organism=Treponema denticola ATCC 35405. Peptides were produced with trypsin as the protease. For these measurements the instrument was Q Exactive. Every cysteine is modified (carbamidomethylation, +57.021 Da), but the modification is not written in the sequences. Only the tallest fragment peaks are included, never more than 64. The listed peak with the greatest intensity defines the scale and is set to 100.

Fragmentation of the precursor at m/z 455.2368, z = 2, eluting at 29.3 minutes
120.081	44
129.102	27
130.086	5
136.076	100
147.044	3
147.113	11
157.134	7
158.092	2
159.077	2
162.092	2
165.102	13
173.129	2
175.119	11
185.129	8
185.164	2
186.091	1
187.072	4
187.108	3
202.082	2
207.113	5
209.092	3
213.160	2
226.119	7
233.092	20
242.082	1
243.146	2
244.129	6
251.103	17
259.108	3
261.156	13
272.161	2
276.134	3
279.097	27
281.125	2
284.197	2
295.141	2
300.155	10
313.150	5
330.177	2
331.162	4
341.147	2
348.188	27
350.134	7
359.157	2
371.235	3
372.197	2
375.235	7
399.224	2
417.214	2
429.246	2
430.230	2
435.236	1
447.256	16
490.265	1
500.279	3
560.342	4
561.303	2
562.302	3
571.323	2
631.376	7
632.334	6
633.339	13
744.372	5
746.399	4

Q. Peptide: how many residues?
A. A total of 8 residues.

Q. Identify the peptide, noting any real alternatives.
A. YDAIVSNK
How sure: very high, 99%
Other candidates: n/a

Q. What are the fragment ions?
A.
- imm(Y), 136.08
- y3, 348.19
- y1-H2O, 129.10
- b2, 279.10
- a2, 251.10
- y4, 447.26
- y2, 261.16
- y1, 147.11
- DAI internal, 300.16
- AI internal, 185.13
- AI-CO internal, 157.13
- b3, 350.13
- y6, 631.38
- y2-NH3, 244.13
- y1-NH3, 130.09
- y3-NH3, 331.16
- y5, 560.34
- y7, 746.40
- DA internal, 187.07
- VS internal, 187.11
- y4-H2O, 429.25
- AIV internal, 284.20
- DA-CO internal, 159.08
- y3-H2O, 330.18
- SN internal, 202.08
- IV-CO internal, 185.16
- y2-H2O, 243.15
- y5-NH3^2, 272.16
- IV internal, 213.16
- y4-NH3, 430.23
- DAIV internal, 399.22